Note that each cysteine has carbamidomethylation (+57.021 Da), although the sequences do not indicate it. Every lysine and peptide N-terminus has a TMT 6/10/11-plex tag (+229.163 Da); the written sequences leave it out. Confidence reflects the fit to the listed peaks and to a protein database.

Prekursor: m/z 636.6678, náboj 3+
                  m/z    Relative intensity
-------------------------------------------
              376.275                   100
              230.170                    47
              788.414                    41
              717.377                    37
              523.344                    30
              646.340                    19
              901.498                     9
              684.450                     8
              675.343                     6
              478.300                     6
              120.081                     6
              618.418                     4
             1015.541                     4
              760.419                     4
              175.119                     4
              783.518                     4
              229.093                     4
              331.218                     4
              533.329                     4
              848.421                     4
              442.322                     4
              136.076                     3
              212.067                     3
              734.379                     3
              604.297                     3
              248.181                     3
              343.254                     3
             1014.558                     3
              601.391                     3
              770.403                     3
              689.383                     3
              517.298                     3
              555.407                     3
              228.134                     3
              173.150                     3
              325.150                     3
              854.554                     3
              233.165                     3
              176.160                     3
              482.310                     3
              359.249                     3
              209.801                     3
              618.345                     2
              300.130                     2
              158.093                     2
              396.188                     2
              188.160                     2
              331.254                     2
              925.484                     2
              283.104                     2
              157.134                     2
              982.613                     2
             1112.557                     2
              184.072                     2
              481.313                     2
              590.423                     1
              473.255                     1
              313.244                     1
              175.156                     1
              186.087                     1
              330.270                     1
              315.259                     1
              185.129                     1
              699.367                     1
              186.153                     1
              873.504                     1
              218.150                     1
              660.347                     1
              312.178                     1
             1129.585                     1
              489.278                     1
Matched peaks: 175.12: y1 +R, 734.38: y8, 473.26: b2 +NE, 604.30: b3 +M, 717.38: b4 +L, 848.42: b5 +M, 158.09: y1-NH3, 699.37: b4-H2O, 689.38: a4, 230.17: cleaved tag
Possible sequences:
1. NEMLMVNIGSLSTGGR - very likely
PTMs: only the fixed ones
Backbone bonds with an ion: 6 of 15
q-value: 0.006
Measured neutral mass: 1906.982 Da

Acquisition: Recorded for this sample: organism: Eulimnogammarus verrucosus; material: whole body; mixed conditions: heat shock (24.6 °C, 24 h), control 6 °C before and after exposition, pooled reference. The proteins underwent trypsin digestion. Acquisition instrument: Q Exactive. The peak lists were processed by MaxQuant, which moves fragments of known charge to their 1+ m/z.